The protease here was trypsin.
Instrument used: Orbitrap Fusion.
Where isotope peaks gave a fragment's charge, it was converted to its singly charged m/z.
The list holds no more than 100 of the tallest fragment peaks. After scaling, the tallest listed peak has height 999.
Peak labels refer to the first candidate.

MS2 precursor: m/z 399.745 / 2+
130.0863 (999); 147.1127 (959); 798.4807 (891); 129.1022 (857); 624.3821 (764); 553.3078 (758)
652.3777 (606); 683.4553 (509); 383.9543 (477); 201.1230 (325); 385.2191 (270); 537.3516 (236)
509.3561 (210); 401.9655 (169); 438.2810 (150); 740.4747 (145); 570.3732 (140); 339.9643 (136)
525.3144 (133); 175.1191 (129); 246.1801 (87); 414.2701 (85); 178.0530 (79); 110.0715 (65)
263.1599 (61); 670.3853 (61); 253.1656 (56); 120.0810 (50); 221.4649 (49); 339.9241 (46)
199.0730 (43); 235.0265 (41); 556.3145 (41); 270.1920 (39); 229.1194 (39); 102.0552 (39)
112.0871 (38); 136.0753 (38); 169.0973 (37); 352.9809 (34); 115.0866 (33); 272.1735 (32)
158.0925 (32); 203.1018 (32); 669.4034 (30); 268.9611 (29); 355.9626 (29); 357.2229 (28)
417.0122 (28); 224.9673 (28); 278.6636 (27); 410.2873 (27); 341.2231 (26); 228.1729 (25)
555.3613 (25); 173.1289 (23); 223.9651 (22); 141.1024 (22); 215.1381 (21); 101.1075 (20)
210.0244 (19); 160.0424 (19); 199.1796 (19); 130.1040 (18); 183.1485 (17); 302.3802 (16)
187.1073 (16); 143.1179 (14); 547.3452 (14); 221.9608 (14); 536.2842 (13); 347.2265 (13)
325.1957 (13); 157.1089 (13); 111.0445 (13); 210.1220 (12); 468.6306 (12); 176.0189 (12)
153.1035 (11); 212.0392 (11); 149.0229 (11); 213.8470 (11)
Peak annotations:
- y1 +K, 147.1127
- y2 +V, 246.1801
- y4 +PA, 414.2701
- y5 +R, 570.3732
- y6 +I, 683.4553
- b2 +DI, 229.1194
- b3 +R, 385.2191
- b5 +PA, 553.3078
- b6 +V, 652.3777
- y1-H2O, 129.1022
- y1-NH3, 130.0863
- b5-NH3, 536.2842
- a2, 201.1230
- a3, 357.2229
- a5, 525.3144
- a6, 624.3821
- precursor, 798.4807
- internal-PA-CO, 141.1024
- internal-PA, 169.0973
- internal-IR, 270.1920
- internal-RPA, 325.1957
- internal-IRPA, 438.2810
- imm(K), 101.1075
- imm(R-NH3), 112.0871
- y1-H2O isotope, 130.1040
Proposed peptides: {"DIRPAVK": "95%"}
Chemical formula: C35H63N11O10 | Theoretical neutral mass: 797.4759 Da | Matched intensity: 73% | Bonds covered: 5 of 6 | Measured neutral mass: 797.475 Da